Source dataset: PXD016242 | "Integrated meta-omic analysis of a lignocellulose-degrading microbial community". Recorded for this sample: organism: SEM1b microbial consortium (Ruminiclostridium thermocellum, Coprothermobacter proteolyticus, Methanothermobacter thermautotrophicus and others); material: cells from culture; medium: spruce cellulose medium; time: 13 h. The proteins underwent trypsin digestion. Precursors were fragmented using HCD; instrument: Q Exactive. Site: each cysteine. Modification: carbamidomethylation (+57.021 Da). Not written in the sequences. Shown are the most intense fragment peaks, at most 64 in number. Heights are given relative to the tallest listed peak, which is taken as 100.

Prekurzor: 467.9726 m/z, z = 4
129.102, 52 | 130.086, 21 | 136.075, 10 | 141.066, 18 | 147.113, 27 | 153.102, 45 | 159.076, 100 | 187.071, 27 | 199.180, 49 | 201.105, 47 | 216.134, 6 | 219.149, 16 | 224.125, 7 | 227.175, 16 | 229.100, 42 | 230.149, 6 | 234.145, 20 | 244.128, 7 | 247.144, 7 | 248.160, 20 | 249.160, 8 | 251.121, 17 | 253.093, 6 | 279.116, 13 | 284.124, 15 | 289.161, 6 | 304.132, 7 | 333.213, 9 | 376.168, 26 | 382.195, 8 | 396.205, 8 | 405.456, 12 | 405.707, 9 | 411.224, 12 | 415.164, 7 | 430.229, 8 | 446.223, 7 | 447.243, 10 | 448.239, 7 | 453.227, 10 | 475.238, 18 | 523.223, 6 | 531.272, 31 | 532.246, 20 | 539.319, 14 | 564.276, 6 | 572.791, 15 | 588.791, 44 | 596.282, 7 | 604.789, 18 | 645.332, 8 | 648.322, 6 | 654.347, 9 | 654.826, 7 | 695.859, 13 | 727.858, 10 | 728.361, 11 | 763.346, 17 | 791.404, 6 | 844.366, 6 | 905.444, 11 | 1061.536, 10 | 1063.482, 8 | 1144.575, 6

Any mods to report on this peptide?
Reportable modification: yes; oxidation on M7.

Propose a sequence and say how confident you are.
#1 DAPMFVM(ox)GVNHDKYTK | 99%

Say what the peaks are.
129.10	y1-H2O
130.09	y1-NH3
136.08	imm(Y)
147.11	y1
159.08	a2
187.07	b2
230.15	y2-H2O
248.16	y2
284.12	b3
304.13	internal VM(ox)G
376.17	internal PMF
396.21	y6^2
411.22	y3
415.16	b4
453.23	y7^2
475.24	internal PMFV
531.27	y9^2
539.32	y4
572.79	y10-CH4SO^2
596.28	y10-NH3^2
604.79	y10^2
654.35	y5
695.86	y12-CH4SO^2
727.86	y12^2
728.36	y12^2+i
791.40	y6
905.44	y7
1061.54	y9
1144.58	y10-CH4SO

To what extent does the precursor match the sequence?
Against the calculated m/z of 467.9722, the error is +0.9 ppm.

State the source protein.
Glyceraldehyde-3-phosphate dehydrogenase (Cthe_0137, A3DBP9, Acetivibrio thermocellus), residues 126 to 141; it is shared, with other genes numbering 1.

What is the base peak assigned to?
That's a2 at m/z 159.076, in other words the first 2 residues (DA), charge 1+, minus CO.

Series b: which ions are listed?
b2, b3 and b4.